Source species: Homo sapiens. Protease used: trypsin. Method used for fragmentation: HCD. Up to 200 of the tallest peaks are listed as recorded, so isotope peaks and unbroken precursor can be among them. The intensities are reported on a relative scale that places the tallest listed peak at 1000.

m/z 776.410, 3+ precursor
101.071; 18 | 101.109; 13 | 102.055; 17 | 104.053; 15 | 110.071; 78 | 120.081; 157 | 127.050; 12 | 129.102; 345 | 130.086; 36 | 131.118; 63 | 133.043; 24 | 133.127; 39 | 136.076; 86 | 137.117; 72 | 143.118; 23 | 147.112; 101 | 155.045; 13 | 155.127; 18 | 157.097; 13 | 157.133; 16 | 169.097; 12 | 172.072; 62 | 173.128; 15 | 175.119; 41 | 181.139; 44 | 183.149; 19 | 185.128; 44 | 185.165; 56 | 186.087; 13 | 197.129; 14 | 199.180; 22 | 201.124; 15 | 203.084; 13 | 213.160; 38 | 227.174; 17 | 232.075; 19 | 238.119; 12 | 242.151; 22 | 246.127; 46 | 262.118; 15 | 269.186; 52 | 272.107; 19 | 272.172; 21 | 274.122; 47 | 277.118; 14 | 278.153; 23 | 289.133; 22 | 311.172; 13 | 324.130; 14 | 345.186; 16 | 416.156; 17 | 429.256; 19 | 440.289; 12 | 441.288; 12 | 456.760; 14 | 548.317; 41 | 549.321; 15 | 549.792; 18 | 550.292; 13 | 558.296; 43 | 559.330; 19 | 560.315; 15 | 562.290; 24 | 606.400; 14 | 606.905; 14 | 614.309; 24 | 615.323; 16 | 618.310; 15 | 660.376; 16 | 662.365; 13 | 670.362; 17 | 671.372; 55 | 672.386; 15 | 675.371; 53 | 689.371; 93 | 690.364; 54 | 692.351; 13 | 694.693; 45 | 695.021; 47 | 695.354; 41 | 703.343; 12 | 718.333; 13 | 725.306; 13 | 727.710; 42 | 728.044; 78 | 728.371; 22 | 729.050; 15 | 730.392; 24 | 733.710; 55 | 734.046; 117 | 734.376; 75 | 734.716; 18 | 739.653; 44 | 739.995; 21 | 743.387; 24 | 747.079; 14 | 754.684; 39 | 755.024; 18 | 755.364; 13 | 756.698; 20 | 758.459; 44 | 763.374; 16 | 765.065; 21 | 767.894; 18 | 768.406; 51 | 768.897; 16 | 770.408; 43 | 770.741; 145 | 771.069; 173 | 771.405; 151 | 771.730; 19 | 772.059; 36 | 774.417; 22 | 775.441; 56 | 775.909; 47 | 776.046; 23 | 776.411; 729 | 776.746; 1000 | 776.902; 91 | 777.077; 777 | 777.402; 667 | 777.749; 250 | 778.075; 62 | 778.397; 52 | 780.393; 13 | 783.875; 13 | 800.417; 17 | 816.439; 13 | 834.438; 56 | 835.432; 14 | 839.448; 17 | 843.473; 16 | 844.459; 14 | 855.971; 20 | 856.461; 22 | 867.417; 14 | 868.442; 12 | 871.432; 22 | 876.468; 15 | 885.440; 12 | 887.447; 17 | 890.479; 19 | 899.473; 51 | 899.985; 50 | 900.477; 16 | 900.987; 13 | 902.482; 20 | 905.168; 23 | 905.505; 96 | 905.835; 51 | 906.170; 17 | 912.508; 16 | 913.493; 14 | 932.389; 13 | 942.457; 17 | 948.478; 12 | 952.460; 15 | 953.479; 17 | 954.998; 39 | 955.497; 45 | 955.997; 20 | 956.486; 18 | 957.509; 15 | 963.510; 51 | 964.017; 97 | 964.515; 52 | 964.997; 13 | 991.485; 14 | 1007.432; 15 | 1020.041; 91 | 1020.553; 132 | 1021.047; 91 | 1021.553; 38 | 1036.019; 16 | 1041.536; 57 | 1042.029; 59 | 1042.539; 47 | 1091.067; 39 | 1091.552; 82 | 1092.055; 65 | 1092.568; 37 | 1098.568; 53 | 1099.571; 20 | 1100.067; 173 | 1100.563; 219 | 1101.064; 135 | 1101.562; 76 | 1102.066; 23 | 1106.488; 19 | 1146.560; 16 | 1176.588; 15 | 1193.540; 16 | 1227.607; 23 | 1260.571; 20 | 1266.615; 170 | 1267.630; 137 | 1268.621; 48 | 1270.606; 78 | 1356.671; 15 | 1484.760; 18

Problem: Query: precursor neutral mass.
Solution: 2326.208 Da. Working: subtract the proton mass 1.00728 from the m/z, then multiply by 3.

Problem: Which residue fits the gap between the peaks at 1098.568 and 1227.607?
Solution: Measured gap 129.039 versus residue mass 129.043: a match to glutamate (E).

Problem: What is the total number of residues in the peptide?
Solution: 19 residues in total.

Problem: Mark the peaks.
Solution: Q immonium 101.07; a1+ 101.11; E immonium 102.06; M immonium 104.05; H immonium 110.07; y1-H2O+ 129.10; y1-NH3+ 130.09; C(cam) immonium 133.04; y1+ 147.11; b2-NH3+ 272.11; b2+ 289.13; internal-GEH 324.13; y7++ 456.76; y9++ 549.79; y9++ isotope 550.29; y10++ 614.31; b10++ 615.32; y5+ 662.37; b6+ 730.39; y18+++ 733.71; y18+++ isotope 734.05; y18+++ 2nd isotope 734.38; y18+++ 3rd isotope 734.72; b13-H2O++ 767.89; prec-H2O+++ 770.41; prec-NH3+++ 770.74; prec-NH3+++ isotope 771.07; prec-NH3+++ 2nd isotope 771.41; prec+++ 776.41; prec+++ isotope 776.75; prec+++ 2nd isotope 777.08; b7+ 843.47; y14++ 855.97; y15-H2O++ 890.48; y15++ 899.47; b15-H2O++ 902.48; y7+ 912.51; y16-NH3++ 955.00; y16-NH3++ isotope 955.50; y16-NH3++ 2nd isotope 956.00; y16++ 963.51; y16++ isotope 964.02; y16++ 2nd isotope 964.52; y17++ 1020.04; y8+ 1041.54; y8+ isotope 1042.54; b18++ 1091.07; y18-NH3++ 1091.55; y18-NH3++ isotope 1092.06; y9+ 1098.57; y9+ isotope 1099.57; y18++ 1100.07; y18++ isotope 1100.56; y18++ 2nd isotope 1101.06; y18++ 3rd isotope 1101.56; y10+ 1227.61; y11+ 1356.67; y12+ 1484.76

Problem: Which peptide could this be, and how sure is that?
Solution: KC[Carbamidomethyl]IQSILKEEGEHIREMVK (99%)